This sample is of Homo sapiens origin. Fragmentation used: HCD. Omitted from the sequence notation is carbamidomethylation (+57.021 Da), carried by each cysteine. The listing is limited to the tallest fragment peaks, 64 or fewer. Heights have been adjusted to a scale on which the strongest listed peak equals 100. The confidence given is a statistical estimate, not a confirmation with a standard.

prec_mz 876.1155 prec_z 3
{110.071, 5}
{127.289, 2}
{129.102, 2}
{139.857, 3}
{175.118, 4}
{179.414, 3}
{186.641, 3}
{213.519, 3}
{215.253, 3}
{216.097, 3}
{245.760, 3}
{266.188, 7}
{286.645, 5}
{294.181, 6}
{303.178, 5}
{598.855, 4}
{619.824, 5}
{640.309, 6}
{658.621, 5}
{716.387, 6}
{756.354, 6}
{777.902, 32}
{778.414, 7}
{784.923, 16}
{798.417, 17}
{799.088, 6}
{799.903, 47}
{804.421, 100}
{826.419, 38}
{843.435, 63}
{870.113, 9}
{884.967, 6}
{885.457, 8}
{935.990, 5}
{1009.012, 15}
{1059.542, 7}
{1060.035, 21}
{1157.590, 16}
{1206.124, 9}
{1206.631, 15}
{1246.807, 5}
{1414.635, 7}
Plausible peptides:
1. QSPPVTFTGIPVSPTHHPVGTGEQR	90%
Modifications: none; Elemental formula: C116H180N34O36; Precursor error: -2.0 ppm; Explained intensity: 65%; Backbone bonds with an ion: 9 of 24; Order not fixed by the main ion series: Q1-S2, P4-V5, F7-T8, G9-I10, P11-H17, P18-E23
Peak assignments: 175.12 = y(1); 303.18 = y(2); 843.44 = y(8); 799.90 = y(15)++; 884.97 = y(17)++; 1009.01 = y(19)++; 1059.54 = y(20)++; 1157.59 = y(22)++; 1206.12 = y(23)++; 804.42 = y(23)+++; 216.10 = b(2); 286.65 = y(5)-H2O++; 826.42 = y(8)-NH3; 1206.63 = b(12)-H2O; 870.11 = prec-H2O+++; 294.18 = int(PPV); 110.07 = immonium H